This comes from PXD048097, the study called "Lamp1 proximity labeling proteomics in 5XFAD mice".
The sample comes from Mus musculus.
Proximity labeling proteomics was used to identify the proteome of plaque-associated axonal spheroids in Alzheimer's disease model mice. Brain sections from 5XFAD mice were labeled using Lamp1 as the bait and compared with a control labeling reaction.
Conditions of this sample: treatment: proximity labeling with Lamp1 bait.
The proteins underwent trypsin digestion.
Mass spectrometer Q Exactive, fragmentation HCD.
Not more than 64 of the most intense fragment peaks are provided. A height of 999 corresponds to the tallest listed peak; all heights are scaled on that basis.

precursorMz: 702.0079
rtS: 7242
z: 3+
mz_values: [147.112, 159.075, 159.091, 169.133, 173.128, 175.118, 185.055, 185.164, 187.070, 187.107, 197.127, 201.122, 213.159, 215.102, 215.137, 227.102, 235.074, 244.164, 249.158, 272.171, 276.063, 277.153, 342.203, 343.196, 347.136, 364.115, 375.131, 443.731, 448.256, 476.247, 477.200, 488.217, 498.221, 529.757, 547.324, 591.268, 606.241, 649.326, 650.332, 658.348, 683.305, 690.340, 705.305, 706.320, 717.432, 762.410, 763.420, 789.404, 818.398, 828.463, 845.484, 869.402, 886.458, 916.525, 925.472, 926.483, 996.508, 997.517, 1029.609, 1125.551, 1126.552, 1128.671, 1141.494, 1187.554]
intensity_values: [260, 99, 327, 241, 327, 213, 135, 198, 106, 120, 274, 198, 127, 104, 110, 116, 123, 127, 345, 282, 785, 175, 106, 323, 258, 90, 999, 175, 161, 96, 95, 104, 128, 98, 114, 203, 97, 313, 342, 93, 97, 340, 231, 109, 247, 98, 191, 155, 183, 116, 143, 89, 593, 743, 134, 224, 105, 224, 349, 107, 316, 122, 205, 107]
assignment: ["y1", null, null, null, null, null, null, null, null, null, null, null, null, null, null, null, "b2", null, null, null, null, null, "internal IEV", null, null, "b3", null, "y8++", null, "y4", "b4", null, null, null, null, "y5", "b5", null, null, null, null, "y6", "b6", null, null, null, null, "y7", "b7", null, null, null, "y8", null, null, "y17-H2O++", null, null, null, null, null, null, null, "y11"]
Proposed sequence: SM[Oxidation]EIEVLVDADPVVDNSQK (0.99)
Mods: oxidation on M2
Chemical formula: C88H146N22O35S
Monoisotopic mass: 2103.0042 Da
Share of listed intensity explained: 22%
Cleavages seen: 13 of 18
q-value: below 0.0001
Precursor neutral mass: 2103.002 Da
Order not shown by the fragments: S1-M2, D9-D11, N16-Q18
Probably mixed in: LYEAYLPETFR, 2+, precursor 701.36. Ions: 175.118 (y1); 277.153 (b2); 649.326 (y5); 762.410 (y6); 925.472 (y7); 996.508 (y8); 1125.551 (y9)